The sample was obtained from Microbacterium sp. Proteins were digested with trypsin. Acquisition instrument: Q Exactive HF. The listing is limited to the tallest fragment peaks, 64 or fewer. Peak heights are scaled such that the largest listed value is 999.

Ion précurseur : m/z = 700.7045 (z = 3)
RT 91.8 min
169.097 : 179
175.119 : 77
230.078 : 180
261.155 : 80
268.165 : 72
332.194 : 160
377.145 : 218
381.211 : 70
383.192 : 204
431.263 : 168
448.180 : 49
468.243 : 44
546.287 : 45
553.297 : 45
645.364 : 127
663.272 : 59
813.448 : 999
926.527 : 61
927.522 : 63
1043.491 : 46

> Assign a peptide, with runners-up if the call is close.
NDFAQSPSLTLLPAVDVAGGK (0.99)

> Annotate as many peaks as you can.
  813.448 y9
  377.145 b3
  383.192 int PAVD
  230.078 b2
  169.097 int PA
  431.263 y5
  332.194 y4
  645.364 y7
  261.155 y3
  268.165 int PAV
  926.527 y10
  663.272 b6
  448.180 b4
  1043.491 b10-H2O
  546.287 y6
  553.297 int PAVDVA

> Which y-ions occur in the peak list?
y3, y4, y5, y6, y7, y9 and y10.

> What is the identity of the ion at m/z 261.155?
The identity of the m/z 261.155 peak is y3: the last 3 residues (GGK), charge 1+.

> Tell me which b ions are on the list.
b2, b3, b4 and b6.